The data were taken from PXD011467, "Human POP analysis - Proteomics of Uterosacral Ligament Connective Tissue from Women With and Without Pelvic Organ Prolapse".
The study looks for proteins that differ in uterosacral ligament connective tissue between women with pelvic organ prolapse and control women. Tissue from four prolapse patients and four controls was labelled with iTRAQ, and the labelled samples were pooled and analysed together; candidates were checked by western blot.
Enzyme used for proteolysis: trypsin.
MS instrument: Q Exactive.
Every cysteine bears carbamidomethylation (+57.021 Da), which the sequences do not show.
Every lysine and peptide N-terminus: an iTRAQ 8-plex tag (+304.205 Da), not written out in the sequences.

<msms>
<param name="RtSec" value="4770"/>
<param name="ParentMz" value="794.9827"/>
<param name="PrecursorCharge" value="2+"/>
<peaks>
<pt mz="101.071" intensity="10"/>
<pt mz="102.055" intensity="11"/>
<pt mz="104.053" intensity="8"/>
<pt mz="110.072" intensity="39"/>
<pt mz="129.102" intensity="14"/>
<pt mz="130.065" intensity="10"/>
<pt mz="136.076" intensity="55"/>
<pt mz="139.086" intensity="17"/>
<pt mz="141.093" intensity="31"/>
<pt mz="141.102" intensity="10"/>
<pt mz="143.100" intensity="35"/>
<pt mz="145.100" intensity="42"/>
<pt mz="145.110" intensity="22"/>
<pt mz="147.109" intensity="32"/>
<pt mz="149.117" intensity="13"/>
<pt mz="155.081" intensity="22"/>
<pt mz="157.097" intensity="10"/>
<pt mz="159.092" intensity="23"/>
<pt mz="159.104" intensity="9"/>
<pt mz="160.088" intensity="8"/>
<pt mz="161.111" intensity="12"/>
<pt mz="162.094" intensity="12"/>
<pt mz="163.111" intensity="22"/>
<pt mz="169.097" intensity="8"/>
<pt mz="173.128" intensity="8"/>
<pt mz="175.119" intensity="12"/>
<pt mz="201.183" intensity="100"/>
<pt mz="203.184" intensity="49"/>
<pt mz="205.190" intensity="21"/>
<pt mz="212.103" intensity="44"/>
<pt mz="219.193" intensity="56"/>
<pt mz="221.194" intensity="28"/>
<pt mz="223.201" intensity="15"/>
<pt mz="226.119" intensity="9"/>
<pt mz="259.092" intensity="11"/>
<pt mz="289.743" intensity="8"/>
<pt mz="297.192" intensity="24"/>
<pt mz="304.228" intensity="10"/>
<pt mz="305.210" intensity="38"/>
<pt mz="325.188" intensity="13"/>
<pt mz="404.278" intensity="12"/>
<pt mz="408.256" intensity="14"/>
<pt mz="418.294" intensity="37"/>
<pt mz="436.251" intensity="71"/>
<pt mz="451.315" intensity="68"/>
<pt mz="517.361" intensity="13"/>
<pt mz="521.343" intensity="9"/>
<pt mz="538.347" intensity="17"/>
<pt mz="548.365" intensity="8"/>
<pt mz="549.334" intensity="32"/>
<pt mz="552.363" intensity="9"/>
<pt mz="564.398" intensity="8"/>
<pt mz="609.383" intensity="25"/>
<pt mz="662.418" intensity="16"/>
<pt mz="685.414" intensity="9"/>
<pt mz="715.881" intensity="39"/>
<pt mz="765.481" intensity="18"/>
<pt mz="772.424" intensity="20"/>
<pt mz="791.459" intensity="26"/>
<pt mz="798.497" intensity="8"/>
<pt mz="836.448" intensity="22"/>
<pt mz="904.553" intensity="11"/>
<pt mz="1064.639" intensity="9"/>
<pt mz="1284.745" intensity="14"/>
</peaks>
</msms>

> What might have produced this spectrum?
#1 MILELFSK	99%

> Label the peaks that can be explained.
* 436.25 = b1
* 451.32 = y1
* 305.21 = cleaved tag
* 549.33 = b2
* 791.46 = b4
* 538.35 = y2
* 662.42 = b3
* 408.26 = a1
* 102.06 = imm(E)
* 521.34 = a2
* 685.41 = y3
* 104.05 = imm(M)
* 798.50 = y4